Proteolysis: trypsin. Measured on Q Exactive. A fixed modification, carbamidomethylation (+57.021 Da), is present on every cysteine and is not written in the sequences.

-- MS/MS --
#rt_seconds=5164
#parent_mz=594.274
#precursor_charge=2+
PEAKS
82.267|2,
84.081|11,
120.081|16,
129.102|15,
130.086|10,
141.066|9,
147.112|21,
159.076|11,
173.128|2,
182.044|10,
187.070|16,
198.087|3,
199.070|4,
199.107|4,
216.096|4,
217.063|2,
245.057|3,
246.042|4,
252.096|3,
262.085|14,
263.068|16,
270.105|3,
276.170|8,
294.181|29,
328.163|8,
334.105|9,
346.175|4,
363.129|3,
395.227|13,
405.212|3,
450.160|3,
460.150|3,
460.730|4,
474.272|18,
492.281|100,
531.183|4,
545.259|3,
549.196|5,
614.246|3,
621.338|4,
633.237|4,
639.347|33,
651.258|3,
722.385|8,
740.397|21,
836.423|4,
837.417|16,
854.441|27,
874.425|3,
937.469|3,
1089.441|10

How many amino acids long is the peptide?
10 residues in total.

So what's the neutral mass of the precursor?
Using (m/z − 1.00728) × 2, the mass is 1186.533 Da.

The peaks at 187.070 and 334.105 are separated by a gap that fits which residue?
The two peaks differ by 147.035; this matches methionine (M) with oxidation, residue mass 147.035.

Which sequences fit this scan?
- ADM(ox)NTFPTFK (very strong, 99%)

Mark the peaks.
147.112: y1+; 294.181: y2+; 395.227: y3+; 492.281: y4+; 639.347: y5+; 740.397: y6+; 854.441: y7+; 187.070: b2+; 334.105: b3+; 549.196: b5+; 129.102: y1-H2O+; 130.086: y1-NH3+; 276.170: y2-H2O+; 474.272: y4-H2O+; 621.338: y5-H2O+; 722.385: y6-H2O+; 836.423: y7-H2O+; 837.417: y7-NH3+; 937.469: y8-CH4SO+; 531.183: b5-H2O+; 159.076: a2+; 198.087: int. NT-H2O; 199.107: int. PT; 216.096: int. NT; 262.085: int. M(ox)N; 263.068: int. DM(ox); 328.163: int. TFP-H2O; 346.175: int. TFP; 363.129: int. M(ox)NT; 84.081: K-NH3 immonium; 120.081: F immonium

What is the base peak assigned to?
mz=492.281; ion=y4+; description=the last 4 residues (PTFK), charge 1+

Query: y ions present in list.
y1, y2, y3, y4, y5, y6 and y7.